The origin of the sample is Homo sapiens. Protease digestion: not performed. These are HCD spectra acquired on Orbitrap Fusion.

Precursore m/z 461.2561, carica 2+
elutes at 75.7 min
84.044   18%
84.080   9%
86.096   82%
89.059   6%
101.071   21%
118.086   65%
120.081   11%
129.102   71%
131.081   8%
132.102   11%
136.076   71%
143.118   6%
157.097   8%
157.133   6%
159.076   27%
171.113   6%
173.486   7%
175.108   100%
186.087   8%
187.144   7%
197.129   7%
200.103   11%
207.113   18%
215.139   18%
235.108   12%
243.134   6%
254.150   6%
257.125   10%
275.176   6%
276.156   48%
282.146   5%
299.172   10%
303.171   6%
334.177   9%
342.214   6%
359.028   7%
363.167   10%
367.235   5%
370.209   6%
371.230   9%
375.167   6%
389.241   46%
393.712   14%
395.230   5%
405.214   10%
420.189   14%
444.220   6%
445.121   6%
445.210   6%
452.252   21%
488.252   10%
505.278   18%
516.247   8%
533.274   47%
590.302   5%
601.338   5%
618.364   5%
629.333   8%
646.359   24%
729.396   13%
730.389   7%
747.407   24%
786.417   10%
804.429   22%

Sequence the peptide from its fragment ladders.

Neutral precursor mass: 920.498 Da, from m/z 461.2561 at charge 2+.

y series from the C-terminal end, starting value H2O + H+ (19.018):
y1 118.086: +99.068 = V
y2 175.108: +57.022 = G
y3 276.156: +101.048 = T
y4 389.241: +113.085 = L/I
Gap between the last y ion and the whole peptide (MH+): 532.26 = a gap, left open

Beginning at a proton (1.007), read the b ions from the N-terminus:
b2 235.108: +234.101 = possibly A + Y, or F + S, or H + P
b3 363.167: +128.059 = Q
b4 420.189: +57.022 = G
b5 533.274: +113.085 = L/I
b6 646.359: +113.085 = L/I
b7 747.407: +101.048 = T
b8 804.429: +57.022 = G
Delta mass, final b ion to full peptide (MH+ minus water): 99.07 = V

That gives [234.101 Da]QGLLTGV; these steps do not settle the rest. Read L as L or I.

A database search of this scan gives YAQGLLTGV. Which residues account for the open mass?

YA accounts for the 234.101 gap (calc. 234.100).
The peptide's calculated mass is 920.497 Da.

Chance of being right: 95%
Peaks accounted for: 118.09 -> y1 | 175.11 -> y2 | 276.16 -> y3 | 389.24 -> y4 | 235.11 -> b2 | 363.17 -> b3 | 420.19 -> b4 | 533.27 -> b5 | 646.36 -> b6 | 747.41 -> b7 | 804.43 -> b8 | 157.10 -> y2-18 | 371.23 -> y4-18 | 516.25 -> b5-17 | 629.33 -> b6-17 | 729.40 -> b7-18 | 786.42 -> b8-18 | 207.11 -> a2 | 505.28 -> a5 | 618.36 -> a6 | 452.25 -> parent-18^2 | 131.08 -> int(TG-28) | 143.12 -> int(GL-28) | 159.08 -> int(TG) | 171.11 -> int(GL) | 186.09 -> int(QG) | 187.14 -> int(LT-28) | 197.13 -> int(LT-18) | 200.10 -> int(AQ) | 215.14 -> int(LT) | 257.13 -> int(AQG) | 299.17 -> int(QGL) | 370.21 -> int(AQGL) | 84.04 -> Q-17 immonium | 86.10 -> L/I immonium | 101.07 -> Q immonium | 136.08 -> Y immonium